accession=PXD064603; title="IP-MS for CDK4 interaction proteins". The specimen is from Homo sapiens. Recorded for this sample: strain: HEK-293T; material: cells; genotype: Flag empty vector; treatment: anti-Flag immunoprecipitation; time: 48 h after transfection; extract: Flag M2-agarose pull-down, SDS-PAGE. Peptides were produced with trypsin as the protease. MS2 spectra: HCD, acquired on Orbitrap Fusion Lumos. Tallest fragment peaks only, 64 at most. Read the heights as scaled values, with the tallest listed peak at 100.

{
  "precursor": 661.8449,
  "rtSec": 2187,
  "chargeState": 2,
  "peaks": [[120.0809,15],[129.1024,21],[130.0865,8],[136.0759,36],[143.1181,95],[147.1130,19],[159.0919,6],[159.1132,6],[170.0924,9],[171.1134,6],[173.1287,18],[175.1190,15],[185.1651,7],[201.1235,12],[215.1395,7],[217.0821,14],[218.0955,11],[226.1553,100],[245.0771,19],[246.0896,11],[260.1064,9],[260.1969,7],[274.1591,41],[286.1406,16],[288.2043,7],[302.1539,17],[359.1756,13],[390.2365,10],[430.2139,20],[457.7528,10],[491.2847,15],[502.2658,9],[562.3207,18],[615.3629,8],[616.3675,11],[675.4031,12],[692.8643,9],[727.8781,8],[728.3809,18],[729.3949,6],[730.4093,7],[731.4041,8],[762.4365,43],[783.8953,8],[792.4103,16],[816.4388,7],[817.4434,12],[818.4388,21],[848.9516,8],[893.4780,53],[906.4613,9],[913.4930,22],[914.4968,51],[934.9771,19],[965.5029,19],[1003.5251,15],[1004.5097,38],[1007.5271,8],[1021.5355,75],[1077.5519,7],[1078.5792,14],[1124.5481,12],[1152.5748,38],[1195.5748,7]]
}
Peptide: (+57.02)-LMQMSLATSGVK, probability 0.70; alternatively LM(+57.02)QMSLATSGVK, probability 0.05
The site of the modification is ambiguous.
Neutral mass: 1321.675 Da
What each peak is, assuming the first:
y1-H2O: 129.1024
y1-NH3: 130.0865
a1: 143.1181
y1: 147.1130
b1: 171.1134
int(SL-CO): 173.1287
int(SL): 201.1235
int(MQ): 260.1064
a2: 274.1591
b2: 302.1539
y4: 390.2365
b3: 430.2139
y5: 491.2847
y10-H2O 2+: 502.2658
y6: 562.3207
y7: 675.4031
y8: 762.4365
y9: 893.4780
y10-H2O: 1003.5251
y10-NH3: 1004.5097
y10: 1021.5355
y11: 1152.5748